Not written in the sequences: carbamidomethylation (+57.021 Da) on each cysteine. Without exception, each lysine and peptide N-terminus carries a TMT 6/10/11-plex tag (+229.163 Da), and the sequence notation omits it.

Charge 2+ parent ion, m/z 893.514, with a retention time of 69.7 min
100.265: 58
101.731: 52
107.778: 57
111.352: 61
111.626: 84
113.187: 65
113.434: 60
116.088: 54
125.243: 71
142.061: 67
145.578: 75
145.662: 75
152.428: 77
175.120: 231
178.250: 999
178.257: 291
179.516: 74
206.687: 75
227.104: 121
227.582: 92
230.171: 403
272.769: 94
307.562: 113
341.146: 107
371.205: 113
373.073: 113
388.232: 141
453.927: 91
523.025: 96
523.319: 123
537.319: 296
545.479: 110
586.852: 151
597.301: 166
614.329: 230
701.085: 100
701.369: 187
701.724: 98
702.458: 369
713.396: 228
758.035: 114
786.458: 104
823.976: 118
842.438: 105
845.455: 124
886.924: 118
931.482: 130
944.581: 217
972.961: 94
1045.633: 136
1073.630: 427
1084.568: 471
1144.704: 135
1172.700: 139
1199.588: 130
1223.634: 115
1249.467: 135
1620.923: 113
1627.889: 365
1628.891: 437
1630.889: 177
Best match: KDLEEVPENVR (confidence 99%)
Modified residues: only the fixed ones; Explained intensity: 42%; Bond coverage: 7 of 10; Organism: Desulfitobacterium hafniense; Measured neutral mass: 1785.013 Da; Order not fixed by the main ion series: L3-E4, P7-E8, N9-V10
Labelled peaks: 175.12 is y1; 388.23 is y3; 614.33 is y5; 713.40 is y6; 842.44 is y7; 1084.57 is y9; 1199.59 is y10; 702.46 is b2; 944.58 is b4; 1073.63 is b5; 537.32 is b5++; 1172.70 is b6; 586.85 is b6++; 371.21 is y3-NH3; 597.30 is y5-NH3; 1045.63 is a5; 1144.70 is a6; 341.15 is PEN internal; 230.17 is whole tag

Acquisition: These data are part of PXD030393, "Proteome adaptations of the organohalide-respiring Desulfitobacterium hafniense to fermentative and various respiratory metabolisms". The material is from Desulfitobacterium hafniense DCB-2. Experimental condition: strain: DCB-2; material: cells; extract: OFF-Gel peptide fraction; fraction: 02. The protease here was trypsin. Which instrument and fragmentation? Orbitrap Fusion Lumos and HCD.